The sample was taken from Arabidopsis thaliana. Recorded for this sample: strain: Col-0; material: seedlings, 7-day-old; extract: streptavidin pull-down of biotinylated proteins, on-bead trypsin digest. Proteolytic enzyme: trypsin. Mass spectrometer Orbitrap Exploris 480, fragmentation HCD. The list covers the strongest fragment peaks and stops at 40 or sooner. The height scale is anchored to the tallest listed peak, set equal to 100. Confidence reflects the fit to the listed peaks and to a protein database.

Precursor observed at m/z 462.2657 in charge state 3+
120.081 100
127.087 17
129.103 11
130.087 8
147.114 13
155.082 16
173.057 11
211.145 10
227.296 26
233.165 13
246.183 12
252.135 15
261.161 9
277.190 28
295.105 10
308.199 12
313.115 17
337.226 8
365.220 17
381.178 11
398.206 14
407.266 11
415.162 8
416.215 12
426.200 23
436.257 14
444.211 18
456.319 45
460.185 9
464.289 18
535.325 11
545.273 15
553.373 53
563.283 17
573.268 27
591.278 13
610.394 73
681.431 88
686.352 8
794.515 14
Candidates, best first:
- GN[+0.9840]GTIFLAGPPLVK (0.98)
Mods: deamidation on N2; Elemental formula: C65H105N15O18; Precursor error: -0.7 ppm; Matched intensity: 83%; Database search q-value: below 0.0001; Precursor neutral mass: 1383.775 Da
Interpreted peaks: {"imm F": 120.08, "internal-GP-CO": 127.09, "y(1)-H2O": 129.10, "y(1)-NH3": 130.09, "y(1)": 147.11, "internal-GP": 155.08, "b(2)": 173.06, "internal-PL": 211.15, "internal-IF-CO": 233.17, "y(2)": 246.18, "internal-GPP": 252.14, "internal-IF": 261.16, "y(5)²⁺": 277.19, "internal-PPL": 308.20, "b(4)-H2O": 313.12, "internal-GPPL": 365.22, "internal-PPLV": 407.27, "a(5)": 416.22, "b(5)-H2O": 426.20, "b(5)": 444.21, "y(4)": 456.32, "y(5)": 553.37, "a(6)": 563.28, "b(6)-H2O": 573.27, "b(6)": 591.28, "y(6)": 610.39, "y(7)": 681.43, "b(7)-H2O": 686.35, "y(8)": 794.52}